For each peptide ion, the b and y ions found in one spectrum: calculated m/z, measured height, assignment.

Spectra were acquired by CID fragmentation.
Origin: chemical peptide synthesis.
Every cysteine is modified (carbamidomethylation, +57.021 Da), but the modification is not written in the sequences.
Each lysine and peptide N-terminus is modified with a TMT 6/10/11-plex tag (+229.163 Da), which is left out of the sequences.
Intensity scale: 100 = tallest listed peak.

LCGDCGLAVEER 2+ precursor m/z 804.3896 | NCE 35
304.162	21	y2
343.254	13	b1
358.701	3	y6²⁺
433.204	4	y3
503.285	13	b2
532.273	6	y4
560.306	4	b3
603.310	13	y5
675.333	97	b4
716.394	4	y6
773.415	9	y7
835.364	6	b5
892.385	20	b6
933.446	100	y8
1005.469	25	b7
1048.473	6	y9
1076.507	31	b8
1105.494	16	y10
1175.575	26	b9
1265.525	32	y11
1304.618	43	b10
1433.660	19	b11

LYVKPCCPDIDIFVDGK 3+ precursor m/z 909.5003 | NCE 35
343.254	9	b1
376.276	9	y1
433.297	61	y2
481.826	21	b4²⁺
506.318	11	b2
530.352	2	b5²⁺
548.324	17	y3
605.386	11	b3
610.367	8	b6²⁺
647.393	16	y4
674.372	2	y10²⁺
690.383	19	b7²⁺
738.909	3	b8²⁺
754.387	2	y11²⁺
794.461	35	y5
796.422	95	b9²⁺
834.402	3	y12²⁺
852.965	30	b10²⁺
882.929	15	y13²⁺
910.478	10	b11²⁺
962.644	22	b4
967.020	47	b12²⁺
1022.572	15	y7
1040.554	21	b13²⁺
1061.557	15	y14²⁺
1090.088	12	b14²⁺
1111.092	6	y15²⁺
1135.656	32	y8
1147.602	100	b15²⁺
1176.113	3	b16²⁺
1192.623	28	y16²⁺
1219.727	4	b6
1250.683	4	y9
1347.736	14	y10
1379.758	4	b7
1476.811	2	b8
1507.766	2	y11
1591.838	2	b9
1764.850	12	y13
1819.949	1	b11

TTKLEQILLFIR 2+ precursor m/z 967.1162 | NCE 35
331.218	3	b1
432.266	2	b2
435.271	10	y3
548.355	9	y4
580.358	22	b6²⁺
636.900	50	b7²⁺
661.440	11	y5
693.442	100	b8²⁺
749.984	32	b9²⁺
751.487	10	y10²⁺
774.524	8	y6
789.523	18	b3
802.011	20	y11²⁺
823.518	56	b10²⁺
880.060	33	b11²⁺
902.582	57	y7

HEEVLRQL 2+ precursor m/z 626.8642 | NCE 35
260.160	3	y2
362.695	15	b4²⁺
367.229	32	b1
416.262	9	y3
419.237	5	b5²⁺
496.272	52	b2
497.288	100	b6²⁺
529.346	11	y4
561.317	43	b7²⁺
628.414	2	y5
724.383	42	b4
757.457	43	y6
837.467	34	b5
886.499	46	y7
993.568	4	b6

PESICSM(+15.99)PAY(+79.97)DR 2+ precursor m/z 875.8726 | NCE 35
290.146	3	y2
424.654	1	y6²⁺
456.266	45	b2
533.176	9	y3
543.298	25	b3
548.185	2	y8²⁺
604.213	12	y4
604.727	5	y9²⁺
648.243	1	y10²⁺
656.382	50	b4
701.265	100	y5
712.765	3	y11²⁺
816.412	38	b5
848.301	23	y6
903.444	33	b6
935.333	17	y7
1050.480	63	b7
1095.364	12	y8
1147.532	4	b8
1208.448	11	y9
1218.570	13	b9
1295.480	23	y10
1424.522	2	y11
1461.599	6	b10
1576.626	24	b11

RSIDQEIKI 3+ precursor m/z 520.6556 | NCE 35
193.639	3	b1²⁺
237.155	5	b2²⁺
293.697	2	b3²⁺
351.211	100	b4²⁺
386.271	2	b1
415.240	4	b5²⁺
473.303	1	b2
479.761	21	b6²⁺
489.360	21	y2
536.303	3	b7²⁺
544.332	1	y7²⁺
586.387	1	b3
602.444	11	y3
701.414	21	b4
714.932	2	b8²⁺
731.486	4	y4
859.545	30	y5
958.516	2	b6

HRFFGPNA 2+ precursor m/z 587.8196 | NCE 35
301.151	6	y3
358.172	4	y4
367.229	6	b1
404.709	2	y7²⁺
409.237	6	b4²⁺
437.748	9	b5²⁺
486.274	11	b6²⁺
505.241	14	y5
523.330	14	b2
543.296	100	b7²⁺
652.309	4	y6
670.399	4	b3
808.410	9	y7
817.467	4	b4
874.489	4	b5

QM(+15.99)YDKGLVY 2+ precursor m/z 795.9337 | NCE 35
358.229	10	b1
505.264	3	b2
570.810	9	b5²⁺
599.321	11	b6²⁺
655.863	67	b7²⁺
668.328	2	b3
705.397	100	b8²⁺
783.354	38	b4
808.513	67	y5
923.540	5	y6
1086.603	7	y7
1233.639	5	y8

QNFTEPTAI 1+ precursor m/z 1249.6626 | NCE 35
358.229	2	b1
401.239	2	y4
472.272	11	b2
619.340	17	b3
720.388	21	b4
778.398	2	y7
849.430	100	b5
946.483	2	b6
1047.531	8	b7
1118.568	11	b8

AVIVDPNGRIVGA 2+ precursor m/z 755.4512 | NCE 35
301.207	5	b1
400.276	8	b2
513.360	8	b3
576.340	3	b9²⁺
612.428	6	b4
632.882	2	b10²⁺
682.417	5	b11²⁺
710.927	4	b12²⁺
727.455	83	b5
783.447	100	y8
898.474	3	y9
997.543	4	y10
1110.627	4	y11
1209.695	3	y12

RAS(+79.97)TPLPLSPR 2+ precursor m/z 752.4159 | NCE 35
272.172	14	y2
359.204	16	y3
386.271	15	b1
440.766	1	y8²⁺
457.308	10	b2
468.249	3	b6²⁺
472.288	3	y4
524.265	4	y9²⁺
559.784	5	y10²⁺
569.341	37	y5
573.318	5	b8²⁺
616.834	16	b9²⁺
624.307	3	b3
665.360	12	b10²⁺
682.425	45	y6
725.354	100	b4
779.477	76	y7
822.407	3	b5
880.525	40	y8
935.491	27	b6
1032.544	5	b7
1047.523	18	y9
1118.561	5	y10
1145.628	19	b8
1232.660	6	b9
1329.713	12	b10